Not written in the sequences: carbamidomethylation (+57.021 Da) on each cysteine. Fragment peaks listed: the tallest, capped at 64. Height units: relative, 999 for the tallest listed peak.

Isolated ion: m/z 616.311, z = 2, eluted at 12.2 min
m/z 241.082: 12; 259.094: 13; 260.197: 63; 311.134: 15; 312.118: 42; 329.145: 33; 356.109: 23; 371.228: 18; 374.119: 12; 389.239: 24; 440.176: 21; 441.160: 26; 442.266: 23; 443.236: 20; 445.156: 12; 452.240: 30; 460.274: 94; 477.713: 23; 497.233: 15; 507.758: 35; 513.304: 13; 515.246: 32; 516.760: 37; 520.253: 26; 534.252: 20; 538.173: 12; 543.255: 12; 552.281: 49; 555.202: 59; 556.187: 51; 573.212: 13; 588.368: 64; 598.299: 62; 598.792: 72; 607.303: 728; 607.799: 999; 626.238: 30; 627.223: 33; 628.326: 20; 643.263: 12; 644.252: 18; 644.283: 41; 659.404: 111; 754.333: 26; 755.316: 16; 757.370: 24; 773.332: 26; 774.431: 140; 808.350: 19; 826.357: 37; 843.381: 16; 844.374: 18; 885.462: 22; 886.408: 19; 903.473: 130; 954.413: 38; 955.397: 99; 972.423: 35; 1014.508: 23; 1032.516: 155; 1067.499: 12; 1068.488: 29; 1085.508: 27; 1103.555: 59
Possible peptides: {"QAEEDAKAELK": 0.99}
PTMs: none; Formula: C51H86N14O21; Theoretical neutral mass: 1230.6092 Da; Intensity explained: 89%; Bond coverage: 10 of 10; Precursor neutral mass: 1230.607 Da; Residues the ladder does not order: none
Interpreted peaks: 260.197 [y2] | 311.134 [b3-H2O] | 312.118 [b3-NH3] | 329.145 [b3] | 356.109 [internal EED-H2O] | 371.228 [y3-H2O] | 374.119 [internal EED] | 389.239 [y3] | 440.176 [b4-H2O] | 441.160 [b4-NH3] | 442.266 [y4-H2O] | 443.236 [y8-H2O^2] | 445.156 [internal AEED] | 452.240 [y8^2] | 460.274 [y4] | 477.713 [b9-H2O^2] | 507.758 [y9-H2O^2] | 516.760 [y9^2] | 534.252 [b10-H2O^2] | 543.255 [b10^2] | 552.281 [y10^2] | 555.202 [b5-H2O] | 556.187 [b5-NH3] | 573.212 [b5] | 588.368 [y5] | 607.303 [p-H2O^2] | 607.799 [p-NH3^2] | 626.238 [b6-H2O] | 627.223 [b6-NH3] | 644.252 [b6] | 659.404 [y6] | 754.333 [b7-H2O] | 755.316 [b7-NH3] | 774.431 [y7] | 826.357 [b8-NH3] | 843.381 [b8] | 885.462 [y8-H2O] | 903.473 [y8] | 954.413 [b9-H2O] | 955.397 [b9-NH3] | 972.423 [b9] | 1014.508 [y9-H2O] | 1032.516 [y9] | 1067.499 [b10-H2O] | 1068.488 [b10-NH3] | 1085.508 [b10] | 1103.555 [y10]

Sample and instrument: The biological source of the sample is Flavobacterium sp. F52. Sample conditions: material: whole cells; medium: minimal A medium with glucose. The digesting enzyme was trypsin. The instrument was Orbitrap Fusion.